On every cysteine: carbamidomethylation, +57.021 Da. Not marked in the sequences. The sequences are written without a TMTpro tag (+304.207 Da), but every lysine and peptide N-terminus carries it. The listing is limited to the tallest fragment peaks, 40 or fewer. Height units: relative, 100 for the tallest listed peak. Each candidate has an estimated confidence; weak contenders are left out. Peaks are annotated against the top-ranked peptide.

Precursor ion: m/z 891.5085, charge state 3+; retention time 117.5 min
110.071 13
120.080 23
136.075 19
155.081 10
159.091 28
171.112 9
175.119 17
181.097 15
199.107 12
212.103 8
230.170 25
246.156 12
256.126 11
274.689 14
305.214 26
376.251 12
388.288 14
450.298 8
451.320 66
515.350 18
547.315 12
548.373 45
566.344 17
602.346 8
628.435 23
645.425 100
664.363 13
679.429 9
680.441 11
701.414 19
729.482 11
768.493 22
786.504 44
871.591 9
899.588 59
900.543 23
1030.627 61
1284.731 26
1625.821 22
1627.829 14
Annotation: 645.43 y3+, 451.32 y1+, 1030.63 b7+, 899.59 b6+, 548.37 y2+, 786.50 b5+, 159.09 immonium W, 305.21 whole tag, 628.44 b3+, 900.54 y6+, 768.49 b5-H2O+, 515.35 b2+, 181.10 internal-TP-H2O, 274.69 y2++, 199.11 internal-TP, 729.48 b4+, 155.08 internal-PG, 171.11 internal-GL, 871.59 a6+
Sequence: PLLTGLMWAQQGATPGTPPK
How sure: high, 99%
Modifications: only the fixed ones | Chemical formula: C110[13C]14H200N26[15N]4O32S | Theoretical neutral mass: 2671.5017 Da | Precursor error: +0.7 ppm | From protein: Mannosyl-oligosaccharide glucosidase (Mogs, Q80UM7) | Position in protein: 112-131 | Taxon: Mus musculus | Measured neutral mass: 2671.504 Da | Order not fixed by the main ion series: P1-L2, W8-T14, P15-T17

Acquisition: The sample derives from Mus musculus. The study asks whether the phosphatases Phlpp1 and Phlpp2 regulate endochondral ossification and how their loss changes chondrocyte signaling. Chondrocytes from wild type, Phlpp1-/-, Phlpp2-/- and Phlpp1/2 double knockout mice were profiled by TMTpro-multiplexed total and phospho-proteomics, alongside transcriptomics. Sample details: material: chondrocytes; extract: total protein (unenriched); fraction: 07. Peptides were generated by digestion with trypsin. Tandem mass spectra were obtained on Orbitrap Fusion Lumos.